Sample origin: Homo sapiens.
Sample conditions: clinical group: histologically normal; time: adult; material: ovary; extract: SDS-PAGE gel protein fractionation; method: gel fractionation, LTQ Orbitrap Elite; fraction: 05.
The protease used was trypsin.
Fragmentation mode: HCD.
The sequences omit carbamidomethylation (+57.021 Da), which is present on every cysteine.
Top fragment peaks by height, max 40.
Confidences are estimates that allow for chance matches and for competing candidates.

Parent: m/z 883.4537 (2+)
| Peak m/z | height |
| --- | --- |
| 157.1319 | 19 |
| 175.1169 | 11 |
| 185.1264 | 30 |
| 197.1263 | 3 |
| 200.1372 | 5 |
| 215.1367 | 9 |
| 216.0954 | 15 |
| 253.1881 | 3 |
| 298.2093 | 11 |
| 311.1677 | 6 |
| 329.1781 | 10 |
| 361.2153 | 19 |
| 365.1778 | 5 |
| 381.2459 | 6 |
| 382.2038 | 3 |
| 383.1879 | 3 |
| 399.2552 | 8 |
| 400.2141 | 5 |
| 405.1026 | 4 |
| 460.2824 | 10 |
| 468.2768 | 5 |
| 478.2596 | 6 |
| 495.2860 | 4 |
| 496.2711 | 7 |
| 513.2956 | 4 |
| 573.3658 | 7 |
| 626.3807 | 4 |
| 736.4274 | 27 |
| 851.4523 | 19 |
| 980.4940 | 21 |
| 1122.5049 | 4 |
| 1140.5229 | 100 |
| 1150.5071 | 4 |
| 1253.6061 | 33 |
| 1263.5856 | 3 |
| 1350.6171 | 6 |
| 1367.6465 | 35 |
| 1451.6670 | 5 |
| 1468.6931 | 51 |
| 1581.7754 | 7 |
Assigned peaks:
  175.1169 y1
  361.2153 y3
  460.2824 y4
  573.3658 y5
  736.4274 y6
  851.4523 y7
  980.4940 y8
  1140.5229 y9
  1253.6061 y10
  1367.6465 y11
  1468.6931 y12
  1581.7754 y13
  185.1264 b2
  298.2093 b3
  399.2552 b4
  513.2956 b5
  626.3807 b6
  1122.5049 y9-18
  1350.6171 y11-17
  1451.6670 y12-17
  381.2459 b4-18
  495.2860 b5-18
  496.2711 b5-17
  157.1319 a2
  197.1263 int(IT-18)
  215.1367 int(IT)
  216.0954 int(TN)
  311.1677 int(ITN-18)
  329.1781 int(ITN)
  405.1026 int(CED)
Sequences that fit: {"ALITNICEDYLVSVR": "almost certain"}
Modifications: only the fixed ones; Precursor mass error: -8.6 ppm; Protein: Tudor domain-containing protein 6 (TDRD6, O60522); Organism: Homo sapiens; Measured neutral mass: 1764.893 Da; Order not fixed by the main ion series: A1-L2, S13-V14